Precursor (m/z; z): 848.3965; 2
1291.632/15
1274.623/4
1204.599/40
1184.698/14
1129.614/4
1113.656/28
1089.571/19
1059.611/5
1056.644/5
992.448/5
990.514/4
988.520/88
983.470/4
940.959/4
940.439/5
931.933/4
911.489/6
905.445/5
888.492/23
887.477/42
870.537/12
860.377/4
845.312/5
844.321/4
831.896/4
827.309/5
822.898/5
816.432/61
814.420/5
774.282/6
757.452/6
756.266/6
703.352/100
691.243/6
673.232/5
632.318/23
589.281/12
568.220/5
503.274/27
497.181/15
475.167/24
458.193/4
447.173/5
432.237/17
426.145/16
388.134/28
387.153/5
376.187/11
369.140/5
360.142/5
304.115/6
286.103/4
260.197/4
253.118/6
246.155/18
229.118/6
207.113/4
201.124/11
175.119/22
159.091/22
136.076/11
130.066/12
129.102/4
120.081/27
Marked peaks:
175.119 y1 +R
246.155 y2 +A
432.237 y3 +W
503.274 y4 +A
632.318 y5 +E
703.352 y6 +A
816.432 y7 +I
887.477 y8 +A
988.520 y9 +T
1089.571 y10 +T
1204.599 y11 +N[Deamidated]
1291.632 y12 +S
387.153 b3-H2O
691.243 b6-NH3
201.124 LS internal
286.103 SN[Deamidated]T-H2O internal
304.115 SN[Deamidated]T internal
159.091 W immonium
Candidates, best first:
  C[Carbamidomethyl]MLSN[Deamidated]TTAIAEAWAR | confident, 99%
Mods: carbamidomethylation on C1 and deamidation on N5 | Theoretical neutral mass: 1694.7756 Da | Mass error: +1.7 ppm | Share of listed intensity explained: 57%

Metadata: The sample was sourced from Homo sapiens. Sample details: run type: fraction series; strain: Hep3B; material: cells; health: hepatocellular carcinoma; method: Q Exactive, data-dependent LC-MS/MS; fraction: fraction 13. Fragmentation used: HCD.